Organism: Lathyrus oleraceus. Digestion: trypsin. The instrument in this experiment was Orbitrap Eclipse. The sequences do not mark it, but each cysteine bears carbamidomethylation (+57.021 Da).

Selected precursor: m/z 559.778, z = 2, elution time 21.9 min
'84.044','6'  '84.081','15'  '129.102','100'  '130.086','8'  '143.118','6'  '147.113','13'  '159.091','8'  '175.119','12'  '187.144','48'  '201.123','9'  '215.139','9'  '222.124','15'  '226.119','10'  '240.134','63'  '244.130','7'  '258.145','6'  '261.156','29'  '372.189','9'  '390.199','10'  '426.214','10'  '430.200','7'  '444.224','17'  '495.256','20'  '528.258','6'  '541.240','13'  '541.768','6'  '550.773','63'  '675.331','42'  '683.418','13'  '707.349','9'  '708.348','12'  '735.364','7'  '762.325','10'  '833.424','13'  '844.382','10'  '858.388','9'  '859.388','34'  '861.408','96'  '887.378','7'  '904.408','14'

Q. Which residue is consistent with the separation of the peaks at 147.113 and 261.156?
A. The distance between the peaks is 114.043, which fits the residue mass of asparagine (N), 114.043.

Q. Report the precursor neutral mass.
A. With 1.00728 as the proton mass, (m/z − 1.00728) × 2 = 1117.541 Da.

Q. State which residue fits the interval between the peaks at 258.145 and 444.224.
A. Between the peaks lies a gap of 186.079, matching tryptophan (W), for which the residue mass is 186.079.

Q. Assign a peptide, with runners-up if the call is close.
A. EKWDGLENK - 99%

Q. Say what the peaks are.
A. 84.044 -> Imm-E-18, 84.081 -> Imm-K-17, 129.102 -> y_1-18, 130.086 -> y_1-17, 147.113 -> y_1, 159.091 -> Imm-W, 240.134 -> b_2-18, 244.130 -> y_2-17, 258.145 -> b_2, 261.156 -> y_2, 372.189 -> y_3-18, 390.199 -> y_3, 426.214 -> b_3-18, 444.224 -> b_3, 495.256 -> y_8(2+), 541.240 -> b_4-18, 550.773 -> p-18(2+), 675.331 -> y_6, 844.382 -> y_7-17, 861.408 -> y_7

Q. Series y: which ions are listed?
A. y1, y2, y3, y6, y7 and y8.

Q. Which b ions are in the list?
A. b2 and b3.